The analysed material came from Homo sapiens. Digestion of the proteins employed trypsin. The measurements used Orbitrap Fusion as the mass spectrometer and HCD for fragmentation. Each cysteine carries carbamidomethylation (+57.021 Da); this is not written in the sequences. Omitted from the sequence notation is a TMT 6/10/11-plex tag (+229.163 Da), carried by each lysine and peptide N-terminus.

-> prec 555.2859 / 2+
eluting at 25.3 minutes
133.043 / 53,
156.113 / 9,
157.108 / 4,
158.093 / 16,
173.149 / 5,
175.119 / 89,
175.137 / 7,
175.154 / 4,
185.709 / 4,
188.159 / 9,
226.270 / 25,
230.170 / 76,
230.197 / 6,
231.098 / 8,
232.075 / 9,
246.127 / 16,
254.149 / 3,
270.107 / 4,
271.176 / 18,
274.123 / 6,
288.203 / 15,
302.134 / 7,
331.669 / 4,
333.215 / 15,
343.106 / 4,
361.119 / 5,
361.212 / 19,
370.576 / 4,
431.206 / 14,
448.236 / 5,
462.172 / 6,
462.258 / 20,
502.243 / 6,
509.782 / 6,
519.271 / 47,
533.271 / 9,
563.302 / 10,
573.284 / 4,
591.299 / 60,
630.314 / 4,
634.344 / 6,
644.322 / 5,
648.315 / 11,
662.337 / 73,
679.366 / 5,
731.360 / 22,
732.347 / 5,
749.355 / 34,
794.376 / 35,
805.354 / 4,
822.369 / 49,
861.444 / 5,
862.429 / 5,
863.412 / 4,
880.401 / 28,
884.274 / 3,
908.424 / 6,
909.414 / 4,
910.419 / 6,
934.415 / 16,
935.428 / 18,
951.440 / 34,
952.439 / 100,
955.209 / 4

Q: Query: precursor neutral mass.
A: 1108.557 Da, calculated as (m/z − 1.00728) × 2.

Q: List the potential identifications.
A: MTEACIR, probability 0.99

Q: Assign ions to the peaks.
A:
133.043 → C(cam) immonium
157.108 → y1-H2O
158.093 → y1-NH3
175.119 → y1
230.170 → intact tag
231.098 → internal TE
232.075 → internal AC
246.127 → internal CI-CO
271.176 → y2-NH3
274.123 → internal CI
288.203 → y2
302.134 → internal TEA
333.215 → a1
343.106 → internal EAC-H2O
361.119 → internal EAC
361.212 → b1
431.206 → y3-NH3
448.236 → y3
462.258 → b2
502.243 → y4-NH3
519.271 → y4
563.302 → a3
573.284 → b3-H2O
591.299 → b3
634.344 → a4
644.322 → b4-H2O
648.315 → y5
662.337 → b4
749.355 → y6
794.376 → a5
822.369 → b5